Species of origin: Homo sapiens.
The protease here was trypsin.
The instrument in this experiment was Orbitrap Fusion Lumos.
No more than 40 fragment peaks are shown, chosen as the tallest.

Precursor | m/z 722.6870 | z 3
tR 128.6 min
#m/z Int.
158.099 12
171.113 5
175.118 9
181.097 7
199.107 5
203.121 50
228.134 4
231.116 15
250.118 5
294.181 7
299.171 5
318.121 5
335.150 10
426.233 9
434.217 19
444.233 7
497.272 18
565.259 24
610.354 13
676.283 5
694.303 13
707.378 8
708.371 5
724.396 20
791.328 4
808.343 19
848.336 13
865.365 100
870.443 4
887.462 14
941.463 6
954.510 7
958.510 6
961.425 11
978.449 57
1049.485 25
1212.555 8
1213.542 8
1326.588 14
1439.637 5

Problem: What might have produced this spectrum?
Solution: {"MVPTINAINYALGNEMVC(cam)R": 0.99}

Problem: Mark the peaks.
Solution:
| m/z | ion |
|---|---|
| 171.113 | internal LG |
| 175.118 | y1 |
| 181.097 | internal PT-H2O |
| 199.107 | internal PT |
| 203.121 | a2 |
| 228.134 | internal IN |
| 231.116 | b2 |
| 299.171 | internal INA |
| 318.121 | y2-NH3 |
| 335.150 | y2 |
| 426.233 | internal PTIN |
| 434.217 | y3 |
| 497.272 | internal PTINA |
| 565.259 | y4 |
| 610.354 | internal PTINAI |
| 676.283 | y5-H2O |
| 694.303 | y5 |
| 808.343 | y6 |
| 848.336 | y7-NH3 |
| 865.365 | y7 |
| 954.510 | b9 |
| 961.425 | y8-NH3 |
| 978.449 | y8 |
| 1049.485 | y9 |
| 1212.555 | y10 |
| 1326.588 | y11 |

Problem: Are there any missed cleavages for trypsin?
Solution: Zero.

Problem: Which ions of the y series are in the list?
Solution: y1, y2, y3, y4, y5, y6, y7, y8, y9, y10 and y11.

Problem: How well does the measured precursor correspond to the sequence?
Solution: The theoretical value, m/z 722.6883, yields a relative error of -1.8 ppm.

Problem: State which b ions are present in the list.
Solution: b2 and b9.